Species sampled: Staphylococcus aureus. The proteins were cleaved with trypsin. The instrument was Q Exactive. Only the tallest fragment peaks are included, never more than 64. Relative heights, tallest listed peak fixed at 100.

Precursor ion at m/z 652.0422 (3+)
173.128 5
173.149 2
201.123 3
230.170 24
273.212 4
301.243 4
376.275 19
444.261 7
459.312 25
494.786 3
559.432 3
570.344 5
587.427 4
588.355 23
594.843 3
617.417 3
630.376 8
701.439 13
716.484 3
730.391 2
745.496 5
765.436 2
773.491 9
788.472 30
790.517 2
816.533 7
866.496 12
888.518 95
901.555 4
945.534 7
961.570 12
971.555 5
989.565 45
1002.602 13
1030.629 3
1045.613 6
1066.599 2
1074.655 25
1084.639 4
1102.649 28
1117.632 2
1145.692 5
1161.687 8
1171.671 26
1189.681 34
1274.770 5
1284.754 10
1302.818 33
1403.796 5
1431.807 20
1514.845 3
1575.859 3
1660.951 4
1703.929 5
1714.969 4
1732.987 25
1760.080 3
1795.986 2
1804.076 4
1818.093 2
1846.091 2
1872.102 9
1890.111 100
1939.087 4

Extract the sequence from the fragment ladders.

Charge 3+ and m/z 652.0422 put the neutral mass of the precursor at 1953.105 Da.

y ladder from the C-terminus, baseline water + proton = 19.018:
y1 376.275: +357.257 = K(+229.16)
y 765.436: +389.161 = a gap that this step does not resolve
y 1066.599: +301.163 = a gap that this step does not resolve
The gap from the last y ion to the whole peptide (MH+) is 887.51, which corresponds to a gap that this step does not resolve

b ions: N-terminus first, starting mass one proton (1.007):
b1 587.427: +586.420 = K(+229.16) with the terminal +229.16
b 773.491: +186.064 = possibly W, or A + D, or E + G (order not shown)
b 888.518: +115.027 = D
b 989.565: +101.047 = T
b 1102.649: +113.084 = L/I
b 1189.681: +87.032 = S
b 1431.807: +242.126 = possibly E + L/I (order not shown)
Gap from the last b ion to MH+ - H2O: 504.29 = possibly K(+229.16) + M(+15.99) (order not shown)

The complement of y 376.275 lies 147.04 from b 1431.807: M(+15.99)

From these steps alone: [TMT6plex]-K[TMT6plex](186.064 Da)DTLS(242.126 Da)M[Oxidation]K[TMT6plex]. L is written for L/I.

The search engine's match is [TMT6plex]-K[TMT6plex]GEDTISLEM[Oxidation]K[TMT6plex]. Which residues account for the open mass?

GE weighs 186.064, for the gap of 186.064.
LE weighs 242.127, for the gap of 242.126.
Peptide mass: 1953.106 Da (calculated).

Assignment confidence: secure
Marked peaks: whole tag at 230.17 | y1 at 376.28 | y2-CH4SO at 459.31 | a1 at 559.43 | b1 at 587.43 | y3-CH4SO at 588.36 | y4-CH4SO at 701.44 | a3 at 745.50 | y4 at 765.44 | b3 at 773.49 | y5-CH4SO at 788.47 | b4 at 888.52 | y6-CH4SO at 901.56 | a5 at 961.57 | b5-H2O at 971.56 | b5 at 989.57 | y7-CH4SO at 1002.60 | y7 at 1066.60 | a6 at 1074.66 | b6-H2O at 1084.64 | b6 at 1102.65 | y8-CH4SO at 1117.63 | a7 at 1161.69 | b7-H2O at 1171.67 | b7 at 1189.68 | b8-H2O at 1284.75 | b9 at 1431.81 | b10-CH4SO at 1514.85